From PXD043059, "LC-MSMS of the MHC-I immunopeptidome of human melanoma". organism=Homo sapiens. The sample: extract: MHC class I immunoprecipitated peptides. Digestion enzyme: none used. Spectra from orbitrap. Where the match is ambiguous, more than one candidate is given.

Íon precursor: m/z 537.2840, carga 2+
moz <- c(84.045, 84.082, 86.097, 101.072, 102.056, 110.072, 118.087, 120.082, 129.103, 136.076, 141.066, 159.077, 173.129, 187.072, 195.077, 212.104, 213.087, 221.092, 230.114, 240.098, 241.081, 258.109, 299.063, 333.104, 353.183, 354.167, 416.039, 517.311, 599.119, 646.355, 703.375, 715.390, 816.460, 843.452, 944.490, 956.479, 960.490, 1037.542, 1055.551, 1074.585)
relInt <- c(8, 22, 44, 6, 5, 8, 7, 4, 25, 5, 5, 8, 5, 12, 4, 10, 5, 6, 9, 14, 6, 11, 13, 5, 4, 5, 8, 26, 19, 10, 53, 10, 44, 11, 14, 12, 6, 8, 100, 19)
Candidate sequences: {"QELGEARATV": 0.99}
Mods: none
Elemental formula: C44H76N14O17
Matched intensity: 48%
Neutral mass: 1072.553 Da
Residues whose order the peaks leave open: Q1-E2, A6-T9
Peak annotations:
y7	703.38
immonium L/I	86.10
y8	816.46
y5	517.31
b2-H2O	240.10
b9	956.48
internal GE	187.07
b2	258.11
y6	646.36
a2	230.11
internal GE-CO	159.08
immonium E-H2O	84.05
y1	118.09
a1	101.07
b2-NH3	241.08
b3-NH3	354.17
immonium E	102.06
b3-H2O	353.18